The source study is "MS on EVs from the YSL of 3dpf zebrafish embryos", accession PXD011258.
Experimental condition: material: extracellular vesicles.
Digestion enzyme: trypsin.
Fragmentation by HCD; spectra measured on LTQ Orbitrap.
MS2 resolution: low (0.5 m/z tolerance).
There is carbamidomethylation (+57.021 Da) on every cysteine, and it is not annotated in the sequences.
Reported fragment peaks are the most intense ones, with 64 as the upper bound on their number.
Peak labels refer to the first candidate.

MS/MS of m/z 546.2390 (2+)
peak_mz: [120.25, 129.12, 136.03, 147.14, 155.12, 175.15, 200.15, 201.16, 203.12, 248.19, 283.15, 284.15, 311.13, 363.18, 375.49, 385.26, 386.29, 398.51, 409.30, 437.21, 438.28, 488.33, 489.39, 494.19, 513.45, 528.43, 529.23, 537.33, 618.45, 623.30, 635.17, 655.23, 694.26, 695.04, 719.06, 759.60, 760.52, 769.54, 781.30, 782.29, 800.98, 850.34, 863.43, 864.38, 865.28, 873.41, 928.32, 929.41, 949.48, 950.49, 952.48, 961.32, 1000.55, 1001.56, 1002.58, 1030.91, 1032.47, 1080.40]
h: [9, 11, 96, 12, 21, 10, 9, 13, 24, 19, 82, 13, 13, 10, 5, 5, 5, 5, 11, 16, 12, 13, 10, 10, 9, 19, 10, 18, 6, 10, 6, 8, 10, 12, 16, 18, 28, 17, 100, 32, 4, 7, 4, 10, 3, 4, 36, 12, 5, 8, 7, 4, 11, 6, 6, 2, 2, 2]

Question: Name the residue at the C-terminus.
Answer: Lysine, symbol K.

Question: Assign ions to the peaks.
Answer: y1 at 147.14 | y2 at 248.19 | y3 at 363.18 | y4 at 494.19 | y5 at 623.30 | y7 at 781.30 | y8 at 928.32 | b2 at 311.13 | y1-18 at 129.12 | a2 at 283.15 | precursor-18^2+ at 537.33 | y7 iso1 at 782.29 | y8 iso1 at 929.41

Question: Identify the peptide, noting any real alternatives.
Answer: YFGTEMDTK, 0.99